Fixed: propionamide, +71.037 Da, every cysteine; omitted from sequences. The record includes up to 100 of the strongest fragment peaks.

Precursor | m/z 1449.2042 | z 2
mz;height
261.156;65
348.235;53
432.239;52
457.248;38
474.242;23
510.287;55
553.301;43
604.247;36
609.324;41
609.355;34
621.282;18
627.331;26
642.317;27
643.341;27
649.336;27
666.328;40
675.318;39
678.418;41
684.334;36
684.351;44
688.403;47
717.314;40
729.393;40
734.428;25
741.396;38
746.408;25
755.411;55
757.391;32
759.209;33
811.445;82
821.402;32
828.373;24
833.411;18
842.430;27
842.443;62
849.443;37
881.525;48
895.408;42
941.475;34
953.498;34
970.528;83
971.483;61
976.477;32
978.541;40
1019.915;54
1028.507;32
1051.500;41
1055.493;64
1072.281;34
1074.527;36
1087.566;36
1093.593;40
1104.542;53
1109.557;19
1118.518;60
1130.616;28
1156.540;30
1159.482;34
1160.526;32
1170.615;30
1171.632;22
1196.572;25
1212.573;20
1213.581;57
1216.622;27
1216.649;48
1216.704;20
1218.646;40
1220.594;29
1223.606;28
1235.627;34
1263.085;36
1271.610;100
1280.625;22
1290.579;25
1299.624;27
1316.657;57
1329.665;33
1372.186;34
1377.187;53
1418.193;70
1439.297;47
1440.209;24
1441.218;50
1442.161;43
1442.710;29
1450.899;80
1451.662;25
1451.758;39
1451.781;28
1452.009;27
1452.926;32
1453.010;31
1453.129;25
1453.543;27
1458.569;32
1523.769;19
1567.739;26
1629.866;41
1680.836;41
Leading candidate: GPSPLTMGAQDTLPVAAAFTETVNAYFK
How sure: fairly confident, 90%
Elemental formula: C131H201N31O41S
Calculated monoisotopic mass: 2896.4317 Da
Explained intensity: 17%
Protein match: SH3-containing GRB2-like protein 3-interacting protein 1 (SGIP1, Q9BQI5)
Organism: Homo sapiens
Residues whose order the peaks leave open: G1-P2, S3-L5, G8-D11, L13-T20, N24-A25, Y26-K28
Interpreted peaks:
457.248 y(3)
553.301 b(6)
642.317 y(5)
666.328 b(7)-H2O
684.334 b(7)
741.396 y(6)
757.391 y(14)-H2O²⁺
842.443 y(7)
971.483 y(8)
1055.493 b(11)
1156.540 b(12)
1223.606 y(23)²⁺
1271.610 y(24)-NH3²⁺
1372.186 y(26)²⁺
1440.209 p-H2O²⁺

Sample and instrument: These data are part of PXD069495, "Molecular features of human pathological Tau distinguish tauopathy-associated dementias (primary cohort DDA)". Organism of origin: Homo sapiens. The sample: material: cerebral cortex; clinical group: Alzheimer disease; extract: sarkosyl-insoluble fraction. Digested with trypsin. Instrument of acquisition: timsTOF Pro.